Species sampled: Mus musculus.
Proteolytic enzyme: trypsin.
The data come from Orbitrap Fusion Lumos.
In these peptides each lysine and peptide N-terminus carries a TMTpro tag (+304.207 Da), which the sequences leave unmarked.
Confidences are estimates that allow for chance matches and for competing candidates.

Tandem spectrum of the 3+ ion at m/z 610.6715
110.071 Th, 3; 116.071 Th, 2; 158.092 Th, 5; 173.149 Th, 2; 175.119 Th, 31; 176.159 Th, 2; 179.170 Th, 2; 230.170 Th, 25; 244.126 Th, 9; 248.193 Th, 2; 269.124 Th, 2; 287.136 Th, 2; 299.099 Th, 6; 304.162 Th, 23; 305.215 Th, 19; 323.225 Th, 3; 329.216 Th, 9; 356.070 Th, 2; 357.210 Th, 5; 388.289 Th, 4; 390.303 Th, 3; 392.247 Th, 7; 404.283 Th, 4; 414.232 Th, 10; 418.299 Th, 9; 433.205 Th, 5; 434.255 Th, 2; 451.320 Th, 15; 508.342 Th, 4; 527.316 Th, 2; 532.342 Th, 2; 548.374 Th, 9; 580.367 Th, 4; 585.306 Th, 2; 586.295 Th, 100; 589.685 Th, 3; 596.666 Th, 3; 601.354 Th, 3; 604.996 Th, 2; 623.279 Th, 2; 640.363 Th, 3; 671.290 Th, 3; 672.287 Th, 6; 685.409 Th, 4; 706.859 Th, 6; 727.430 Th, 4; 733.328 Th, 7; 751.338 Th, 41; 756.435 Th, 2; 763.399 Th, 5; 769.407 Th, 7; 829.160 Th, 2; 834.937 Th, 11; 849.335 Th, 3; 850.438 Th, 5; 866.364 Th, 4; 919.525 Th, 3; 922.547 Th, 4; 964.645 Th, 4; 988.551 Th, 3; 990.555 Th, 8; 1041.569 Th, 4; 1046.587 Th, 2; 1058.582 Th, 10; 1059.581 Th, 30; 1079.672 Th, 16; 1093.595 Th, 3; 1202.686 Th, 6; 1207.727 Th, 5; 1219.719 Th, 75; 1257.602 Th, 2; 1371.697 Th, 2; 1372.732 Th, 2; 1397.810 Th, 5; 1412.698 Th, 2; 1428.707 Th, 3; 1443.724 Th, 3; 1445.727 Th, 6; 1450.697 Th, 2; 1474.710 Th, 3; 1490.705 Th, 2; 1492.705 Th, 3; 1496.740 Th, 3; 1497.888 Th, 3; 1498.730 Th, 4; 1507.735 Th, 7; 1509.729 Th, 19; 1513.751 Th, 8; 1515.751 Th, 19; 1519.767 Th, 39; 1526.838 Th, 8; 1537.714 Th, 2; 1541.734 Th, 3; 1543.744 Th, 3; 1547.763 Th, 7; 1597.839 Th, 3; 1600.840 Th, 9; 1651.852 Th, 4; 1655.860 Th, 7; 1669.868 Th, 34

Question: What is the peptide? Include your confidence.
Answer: LNKDQW[Trp->Kynurenin]EER
Conf.: 0.90

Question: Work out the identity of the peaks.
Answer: y1-NH3 = 158.092; y1 = 175.119; y2-NH3 = 287.136; y2 = 304.162; tag ion = 305.215; a1 = 390.303; b1 = 418.299; y3 = 433.205; b2 = 532.342; precursor-NH3+++ = 604.996; y4 = 623.279; y8++ = 706.859; y5-H2O = 733.328; y5 = 751.338; y6-NH3 = 849.335; y6 = 866.364; b3 = 964.645; b4 = 1079.672; b5 = 1207.727; b6 = 1397.810; y8 = 1412.698; b7 = 1526.838

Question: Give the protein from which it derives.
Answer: Moesin (Msn, P26041), residues 163 to 171.

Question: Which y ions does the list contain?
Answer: y1, y2, y3, y4, y5, y6 and y8.

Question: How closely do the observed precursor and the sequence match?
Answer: The error is -0.1 ppm, given a calculated m/z of 610.6716.